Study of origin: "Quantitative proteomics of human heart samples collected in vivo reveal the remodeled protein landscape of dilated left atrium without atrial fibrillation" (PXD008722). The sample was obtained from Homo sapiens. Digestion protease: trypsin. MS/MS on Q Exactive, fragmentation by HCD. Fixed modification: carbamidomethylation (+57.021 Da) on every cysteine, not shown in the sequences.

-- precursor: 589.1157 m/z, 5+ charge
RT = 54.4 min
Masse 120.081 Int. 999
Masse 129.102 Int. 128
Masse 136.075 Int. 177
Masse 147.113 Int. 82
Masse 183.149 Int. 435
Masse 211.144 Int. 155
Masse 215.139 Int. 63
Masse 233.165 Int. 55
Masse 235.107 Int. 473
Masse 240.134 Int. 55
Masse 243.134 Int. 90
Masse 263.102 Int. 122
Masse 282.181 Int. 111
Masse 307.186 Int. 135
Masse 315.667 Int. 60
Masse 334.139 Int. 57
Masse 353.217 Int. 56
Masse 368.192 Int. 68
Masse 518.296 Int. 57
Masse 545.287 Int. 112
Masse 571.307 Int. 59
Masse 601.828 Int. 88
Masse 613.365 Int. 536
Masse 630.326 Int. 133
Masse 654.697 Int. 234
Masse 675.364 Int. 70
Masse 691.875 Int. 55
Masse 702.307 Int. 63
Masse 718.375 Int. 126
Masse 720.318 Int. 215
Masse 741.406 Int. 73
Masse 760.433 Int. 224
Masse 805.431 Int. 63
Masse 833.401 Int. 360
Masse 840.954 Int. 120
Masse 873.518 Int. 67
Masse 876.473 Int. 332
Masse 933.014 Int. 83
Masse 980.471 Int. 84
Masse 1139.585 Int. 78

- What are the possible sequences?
  DFAEKELFPIAAQVDKEHLFPAAQVK [secure, 99%]

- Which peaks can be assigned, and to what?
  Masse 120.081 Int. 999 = immonium F
Masse 129.102 Int. 128 = y1-H2O
Masse 136.075 Int. 177 = none
Masse 147.113 Int. 82 = y1
Masse 183.149 Int. 435 = int PI-CO
Masse 211.144 Int. 155 = int PI
Masse 215.139 Int. 63 = int EL-CO
Masse 233.165 Int. 55 = none
Masse 235.107 Int. 473 = a2
Masse 240.134 Int. 55 = int PAA
Masse 243.134 Int. 90 = int EL
Masse 263.102 Int. 122 = b2
Masse 282.181 Int. 111 = int PIA
Masse 307.186 Int. 135 = y6²⁺
Masse 315.667 Int. 60 = none
Masse 334.139 Int. 57 = b3
Masse 353.217 Int. 56 = int PIAA
Masse 368.192 Int. 68 = int PAAQ
Masse 518.296 Int. 57 = int KELF
Masse 545.287 Int. 112 = none
Masse 571.307 Int. 59 = none
Masse 601.828 Int. 88 = none
Masse 613.365 Int. 536 = y6
Masse 630.326 Int. 133 = none
Masse 654.697 Int. 234 = y18³⁺
Masse 675.364 Int. 70 = none
Masse 691.875 Int. 55 = y12²⁺
Masse 702.307 Int. 63 = b6-H2O
Masse 718.375 Int. 126 = none
Masse 720.318 Int. 215 = b6
Masse 741.406 Int. 73 = y13²⁺
Masse 760.433 Int. 224 = y7
Masse 805.431 Int. 63 = y14²⁺
Masse 833.401 Int. 360 = b7
Masse 840.954 Int. 120 = y15²⁺
Masse 873.518 Int. 67 = y8
Masse 876.473 Int. 332 = y16²⁺
Masse 933.014 Int. 83 = y17²⁺
Masse 980.471 Int. 84 = b8
Masse 1139.585 Int. 78 = none

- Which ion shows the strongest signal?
  m/z 120.081 is identified as immonium F, representing the immonium ion of phenylalanine.

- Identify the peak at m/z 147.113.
  The ion observed at m/z 147.113 is y1. It represents the last residue (K), charge 1+.